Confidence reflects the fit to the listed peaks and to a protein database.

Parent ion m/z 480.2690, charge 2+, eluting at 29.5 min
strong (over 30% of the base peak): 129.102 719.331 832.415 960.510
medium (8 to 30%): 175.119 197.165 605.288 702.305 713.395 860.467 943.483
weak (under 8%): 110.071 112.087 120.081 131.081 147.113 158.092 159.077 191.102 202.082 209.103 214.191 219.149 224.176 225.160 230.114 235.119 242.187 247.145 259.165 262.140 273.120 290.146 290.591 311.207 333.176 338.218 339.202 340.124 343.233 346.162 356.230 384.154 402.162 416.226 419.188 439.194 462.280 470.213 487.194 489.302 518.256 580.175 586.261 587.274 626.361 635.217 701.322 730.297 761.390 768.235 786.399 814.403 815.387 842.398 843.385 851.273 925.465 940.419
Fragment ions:
imm(H): 110.071
imm(F): 120.081
y(1)-H2O: 129.102
y(1): 147.113
a(2): 219.149
b(2): 247.145
y(4): 489.302
b(5): 586.261
y(5): 626.361
y(6): 713.395
y(7): 860.467
Top hit: VFSHDVKK
Match confidence: 90%
Other candidates: nothing close
Modifications: none; Theoretical neutral mass: 958.5236 Da; Precursor mass error: -0.2 ppm; Explained intensity: 20%; Bond coverage: 6 of 7; Specificity: one end was not made by the enzyme

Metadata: Enzyme used for proteolysis: trypsin. Instrument: Orbitrap Exploris 480.